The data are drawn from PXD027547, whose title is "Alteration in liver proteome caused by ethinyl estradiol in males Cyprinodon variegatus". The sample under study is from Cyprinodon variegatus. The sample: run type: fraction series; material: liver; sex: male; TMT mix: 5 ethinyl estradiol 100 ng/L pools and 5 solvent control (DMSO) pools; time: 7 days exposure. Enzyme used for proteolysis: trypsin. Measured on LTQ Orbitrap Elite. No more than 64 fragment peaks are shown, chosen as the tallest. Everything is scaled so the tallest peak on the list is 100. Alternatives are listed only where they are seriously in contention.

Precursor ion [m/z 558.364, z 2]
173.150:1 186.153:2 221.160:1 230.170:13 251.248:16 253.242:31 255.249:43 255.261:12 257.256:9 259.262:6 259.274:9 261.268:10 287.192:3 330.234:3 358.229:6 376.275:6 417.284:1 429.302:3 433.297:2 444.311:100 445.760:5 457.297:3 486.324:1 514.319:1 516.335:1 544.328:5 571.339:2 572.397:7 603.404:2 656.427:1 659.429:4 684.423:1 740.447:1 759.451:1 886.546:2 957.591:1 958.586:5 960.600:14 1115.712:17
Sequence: [TMT6plex]-GAVSPVK[TMT6plex]
Conf.: highly likely, 90%
PTMs: a TMT 6/10/11-plex tag on the N-terminus and a TMT 6/10/11-plex tag on K7; Explained intensity: 20%; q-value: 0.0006; Observed mass: 1114.713 Da; Order taken from the database: P5-V6
Fragment assignments: y1 (376.275) | y3 (572.397) | y4 (659.429) | b1 (287.192) | b2 (358.229) | b3 (457.297) | b4 (544.328) | b6 (740.447) | a2 (330.234) | a3 (429.302) | a4 (516.335) | prec (1115.712) | cleaved tag (230.170)